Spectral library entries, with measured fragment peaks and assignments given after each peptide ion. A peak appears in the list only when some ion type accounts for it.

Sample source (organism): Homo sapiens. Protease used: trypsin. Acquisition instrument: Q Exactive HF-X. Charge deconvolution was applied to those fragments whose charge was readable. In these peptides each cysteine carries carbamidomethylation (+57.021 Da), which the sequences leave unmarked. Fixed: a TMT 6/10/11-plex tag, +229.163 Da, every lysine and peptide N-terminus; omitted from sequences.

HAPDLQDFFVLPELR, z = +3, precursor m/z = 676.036
101.071 11.0 <Q immonium>
110.071 13.5 <H immonium>
120.081 43.6 <F immonium>
175.119 19.3 <y1>
213.087 12.7 <int PD>
227.103 11.0 <int PE>
230.170 63.8 <cleaved tag>
288.203 28.5 <y2>
340.187 7.2 <int LPE>
367.229 21.8 <b1>
438.267 47.8 <b2>
514.299 33.4 <y4>
627.383 21.4 <y5>
650.347 100.0 <b4>
726.452 24.9 <y6>
735.437 7.0 <a5>
763.431 24.5 <b5>
873.521 25.0 <y7>
891.491 12.2 <b6>
989.492 10.9 <b7-17>
1006.517 81.1 <b7>
1020.589 12.3 <y8>
1135.615 13.9 <y9>
2026.102 36.6 <precursor>
Assignment confidence: 99%